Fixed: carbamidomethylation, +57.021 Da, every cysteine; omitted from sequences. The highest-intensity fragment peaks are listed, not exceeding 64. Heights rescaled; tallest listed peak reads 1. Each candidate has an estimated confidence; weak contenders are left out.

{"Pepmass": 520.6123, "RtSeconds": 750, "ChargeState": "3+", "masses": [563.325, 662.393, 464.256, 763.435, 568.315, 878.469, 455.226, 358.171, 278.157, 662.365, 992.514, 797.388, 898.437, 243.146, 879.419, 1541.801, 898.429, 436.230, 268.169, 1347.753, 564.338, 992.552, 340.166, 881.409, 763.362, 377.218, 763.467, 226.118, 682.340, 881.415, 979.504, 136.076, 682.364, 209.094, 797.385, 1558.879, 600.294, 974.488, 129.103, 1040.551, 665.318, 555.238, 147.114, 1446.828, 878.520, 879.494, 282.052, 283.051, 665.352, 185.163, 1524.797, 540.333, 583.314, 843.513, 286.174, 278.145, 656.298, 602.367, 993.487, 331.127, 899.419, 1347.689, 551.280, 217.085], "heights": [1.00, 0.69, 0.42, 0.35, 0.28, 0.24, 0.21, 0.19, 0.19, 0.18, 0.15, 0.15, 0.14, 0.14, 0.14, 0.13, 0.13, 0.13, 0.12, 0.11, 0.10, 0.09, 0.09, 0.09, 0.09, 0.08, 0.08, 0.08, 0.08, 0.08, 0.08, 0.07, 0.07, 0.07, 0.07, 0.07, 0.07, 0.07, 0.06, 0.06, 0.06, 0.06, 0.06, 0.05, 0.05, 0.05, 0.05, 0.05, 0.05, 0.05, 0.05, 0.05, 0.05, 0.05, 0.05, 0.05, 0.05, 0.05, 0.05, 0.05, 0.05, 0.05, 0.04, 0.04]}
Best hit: NKDPLNDTVVSVMK
Confidence: 0.99
Molecular formula: C66H114N18O23S; Intensity explained: 62%; Backbone bonds with an ion: 12 of 13; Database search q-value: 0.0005; Neutral mass: 1558.815 Da; Stretches of unproven order: N1-K2
Explained peaks: 147.114 y1, 278.157 y2, 377.218 y3, 464.256 y4, 563.325 y5, 662.393 y6, 763.435 y7, 878.469 y8, 992.514 y9, 243.146 b2, 358.171 b3, 455.226 b4, 568.315 b5, 797.385 b7, 898.429 b8, 129.103 y1-H2O, 974.488 y9-H2O, 226.118 b2-NH3, 340.166 b3-H2O, 551.280 b5-NH3, 665.318 b6-NH3, 881.409 b8-NH3, 979.504 b9-H2O, 217.085 int DT, 331.127 int NDT

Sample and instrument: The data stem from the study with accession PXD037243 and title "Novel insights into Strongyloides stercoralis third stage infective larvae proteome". In terms of species, the sample is from Strongyloides stercoralis. The study characterises the proteome of Strongyloides stercoralis infective third-stage larvae (iL3) cultured from the stool of an infected person. Identified proteins were annotated by GO and InterPro terms and screened for low homology and predicted B-cell epitopes to propose serodiagnostic candidates. There is no comparison between conditions. Recorded for this sample: material: infective third-stage larvae (iL3); time: 3 days agar plate culture; extract: RapiGest SF in TEAB lysate, tryptic digest. Protease for the digest: trypsin. Analysis was carried out on TripleTOF 5600.